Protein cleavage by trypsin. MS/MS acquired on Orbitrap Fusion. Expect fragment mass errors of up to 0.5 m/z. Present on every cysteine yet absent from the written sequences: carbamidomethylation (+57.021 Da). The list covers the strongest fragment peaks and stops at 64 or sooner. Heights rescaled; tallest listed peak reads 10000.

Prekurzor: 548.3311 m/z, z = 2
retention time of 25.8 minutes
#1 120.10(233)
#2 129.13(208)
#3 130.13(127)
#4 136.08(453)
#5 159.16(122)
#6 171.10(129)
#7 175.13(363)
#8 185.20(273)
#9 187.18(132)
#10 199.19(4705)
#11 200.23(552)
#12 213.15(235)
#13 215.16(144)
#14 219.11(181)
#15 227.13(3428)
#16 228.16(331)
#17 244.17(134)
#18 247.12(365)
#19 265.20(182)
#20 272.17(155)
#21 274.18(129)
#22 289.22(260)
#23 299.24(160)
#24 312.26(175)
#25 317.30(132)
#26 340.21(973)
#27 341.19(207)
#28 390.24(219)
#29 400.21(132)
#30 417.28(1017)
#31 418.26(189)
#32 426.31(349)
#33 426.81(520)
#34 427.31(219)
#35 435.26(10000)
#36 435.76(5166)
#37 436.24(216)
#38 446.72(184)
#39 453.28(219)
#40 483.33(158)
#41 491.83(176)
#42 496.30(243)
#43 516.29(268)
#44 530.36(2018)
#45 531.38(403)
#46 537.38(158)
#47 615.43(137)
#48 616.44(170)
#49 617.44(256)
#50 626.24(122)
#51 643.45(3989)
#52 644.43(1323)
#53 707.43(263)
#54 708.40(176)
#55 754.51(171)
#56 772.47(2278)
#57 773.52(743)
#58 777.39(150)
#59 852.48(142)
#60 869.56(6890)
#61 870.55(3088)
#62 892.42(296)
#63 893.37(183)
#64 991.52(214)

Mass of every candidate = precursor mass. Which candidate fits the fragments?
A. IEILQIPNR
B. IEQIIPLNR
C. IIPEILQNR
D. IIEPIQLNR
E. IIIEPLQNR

Choice C (IIPEILQNR). Ion types: b and y; matched: 4 for A, 4 for B, 12 for C, 10 for D and 10 for E.

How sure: very strong
What each peak is:
m/z 175.13: y1
m/z 289.22: y2
m/z 417.28: y3
m/z 530.36: y4
m/z 643.45: y5
m/z 772.47: y6
m/z 869.56: y7
m/z 227.13: b2
m/z 453.28: b4
m/z 426.31: y7-H2O++
m/z 199.19: a2
m/z 435.26: y7++ or b4-H2O
m/z 418.26: y3 iso1
m/z 531.38: y4 iso1
m/z 644.43: y5 iso1
m/z 773.52: y6 iso1
m/z 870.55: y7 iso1